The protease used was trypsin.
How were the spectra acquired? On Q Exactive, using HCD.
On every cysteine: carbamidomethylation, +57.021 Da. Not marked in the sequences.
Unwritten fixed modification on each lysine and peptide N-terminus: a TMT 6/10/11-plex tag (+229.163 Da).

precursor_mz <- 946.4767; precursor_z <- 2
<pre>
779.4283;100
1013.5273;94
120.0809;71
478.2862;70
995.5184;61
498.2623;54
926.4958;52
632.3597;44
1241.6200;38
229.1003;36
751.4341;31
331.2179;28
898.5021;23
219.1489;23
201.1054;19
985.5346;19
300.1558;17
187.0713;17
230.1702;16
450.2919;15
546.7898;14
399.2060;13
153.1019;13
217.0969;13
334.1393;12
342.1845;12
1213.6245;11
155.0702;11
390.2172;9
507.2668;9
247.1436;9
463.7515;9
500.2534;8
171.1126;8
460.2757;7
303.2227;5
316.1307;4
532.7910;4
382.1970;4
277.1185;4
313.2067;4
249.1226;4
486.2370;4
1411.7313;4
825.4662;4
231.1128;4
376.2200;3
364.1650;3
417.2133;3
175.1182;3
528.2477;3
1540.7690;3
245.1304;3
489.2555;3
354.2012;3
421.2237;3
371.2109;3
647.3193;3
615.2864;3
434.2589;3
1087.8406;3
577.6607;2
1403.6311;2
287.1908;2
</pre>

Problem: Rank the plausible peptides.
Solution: TFPGFFSPMLGEFVS (confident, 99%)

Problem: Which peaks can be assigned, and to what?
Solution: {"b5": 779.4283, "b7": 1013.5273, "imm F": 120.0809, "b2": 478.2862, "b7-H2O": 995.5184, "b6": 926.4958, "b4": 632.3597, "b9": 1241.6200, "int PM": 229.1003, "a5": 751.4341, "b1": 331.2179, "a6": 898.5021, "int FV-CO": 219.1489, "int PM-CO": 201.1054, "a7": 985.5346, "int LGE": 300.1558, "int GE": 187.0713, "tag ion": 230.1702, "a2": 450.2919, "int PMLG": 399.2060, "int GEF": 334.1393, "int PML": 342.1845, "a9": 1213.6245, "int FV": 247.1436, "int LG": 171.1126, "b2-H2O": 460.2757, "a1": 303.2227, "int SPM": 316.1307, "int EF": 277.1185, "int EF-CO": 249.1226, "b11": 1411.7313, "int PMLGE": 528.2477, "b12": 1540.7690, "int FP": 245.1304}

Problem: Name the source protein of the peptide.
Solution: Fibrinogen alpha chain (FGA, P02671), residues 528 to 542.

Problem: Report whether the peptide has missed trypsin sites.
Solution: It has none.

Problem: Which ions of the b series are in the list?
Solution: b1, b2, b4, b5, b6, b7, b9, b11 and b12.

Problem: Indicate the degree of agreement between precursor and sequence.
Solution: The deviation from the calculated m/z of 946.4787 is -2.1 ppm.